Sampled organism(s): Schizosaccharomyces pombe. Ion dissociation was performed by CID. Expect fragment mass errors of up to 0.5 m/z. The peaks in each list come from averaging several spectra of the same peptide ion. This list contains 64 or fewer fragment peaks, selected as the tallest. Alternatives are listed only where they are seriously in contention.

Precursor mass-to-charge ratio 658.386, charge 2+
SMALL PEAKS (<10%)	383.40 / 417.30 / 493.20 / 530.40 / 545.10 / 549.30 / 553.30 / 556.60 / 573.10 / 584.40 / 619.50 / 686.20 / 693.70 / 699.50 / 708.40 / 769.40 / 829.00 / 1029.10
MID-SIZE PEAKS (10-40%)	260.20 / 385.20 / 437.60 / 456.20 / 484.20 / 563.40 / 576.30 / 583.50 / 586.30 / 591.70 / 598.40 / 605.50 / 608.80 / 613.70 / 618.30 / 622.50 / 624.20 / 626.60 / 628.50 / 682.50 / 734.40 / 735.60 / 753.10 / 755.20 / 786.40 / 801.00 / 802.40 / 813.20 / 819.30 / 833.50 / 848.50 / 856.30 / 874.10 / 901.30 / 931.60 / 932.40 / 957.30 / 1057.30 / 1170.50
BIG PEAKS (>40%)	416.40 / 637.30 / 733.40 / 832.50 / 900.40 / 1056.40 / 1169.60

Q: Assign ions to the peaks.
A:
260.20 y2 +LK
416.40 y4 +GV
563.40 y5 +M(ox)
733.40 y7 +AV
832.50 y8 +V
931.60 y9 +V
385.20 b4
484.20 b5 +V
583.50 b6 +V
900.40 b9 +AVM(ox)
957.30 b10 +G
1056.40 b11 +V
1169.60 b12 +L
456.20 a5
417.30 y4 iso1
584.40 b6 iso1
734.40 y7 iso1
833.50 y8 iso1
901.30 b9 iso1
932.40 y9 iso1
1057.30 b11 iso1
1170.50 b12 iso1

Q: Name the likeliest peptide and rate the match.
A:
#1 GVDLVVAVM(ox)GVLK	99%

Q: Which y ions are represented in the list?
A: y2, y4, y5, y7, y8 and y9.